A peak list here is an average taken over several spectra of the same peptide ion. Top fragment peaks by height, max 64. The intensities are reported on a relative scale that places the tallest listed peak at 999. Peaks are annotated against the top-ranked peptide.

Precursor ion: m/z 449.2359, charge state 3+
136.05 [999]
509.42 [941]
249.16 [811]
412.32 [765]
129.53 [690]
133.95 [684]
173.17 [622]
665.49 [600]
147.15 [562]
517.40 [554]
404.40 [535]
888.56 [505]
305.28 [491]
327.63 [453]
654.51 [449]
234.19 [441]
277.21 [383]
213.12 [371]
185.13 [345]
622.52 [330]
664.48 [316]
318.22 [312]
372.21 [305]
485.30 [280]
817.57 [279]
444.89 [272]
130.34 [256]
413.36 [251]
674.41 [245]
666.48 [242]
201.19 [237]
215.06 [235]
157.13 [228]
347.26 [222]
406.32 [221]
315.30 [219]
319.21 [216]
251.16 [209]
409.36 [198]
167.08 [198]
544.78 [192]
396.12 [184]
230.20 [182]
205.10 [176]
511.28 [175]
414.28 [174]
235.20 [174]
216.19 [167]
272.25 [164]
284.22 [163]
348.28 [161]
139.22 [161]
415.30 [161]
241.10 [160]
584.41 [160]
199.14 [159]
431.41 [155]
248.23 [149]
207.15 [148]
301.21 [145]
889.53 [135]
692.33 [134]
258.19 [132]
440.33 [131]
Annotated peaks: 147.15 y1+ | 248.23 y2+ | 305.28 y3+ | 404.40 y4+ | 517.40 y5+ | 654.51 y6+ | 327.63 y6++ | 817.57 y7+ | 409.36 y7++ | 888.56 y8+ | 444.89 y8++ | 544.78 y10++ | 258.19 b2+ | 692.33 b6+ | 440.33 b4-H2O+ | 511.28 b5-H2O+ | 674.41 b6-H2O+ | 406.32 b7-H2O++ | 230.20 a2+ or y2-H2O+ | 136.05 imm(Y) | 889.53 y8+ 13C
Suggested sequence: C[Carbamidomethyl]PSIAYHLVGTK
Est. probability: 0.99
Alternatives: none found
Mods: carbamidomethylation on C1; Theoretical neutral mass: 1344.6860 Da; Share of listed intensity explained: 34%; Bond coverage: 9 of 11; Order not fixed by the main ion series: C1-P2, S3-I4

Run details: In terms of species, the sample is from Zea mays. The method of fragmentation was HCD. Fragments were measured at unit resolution, so match them within 0.5 m/z.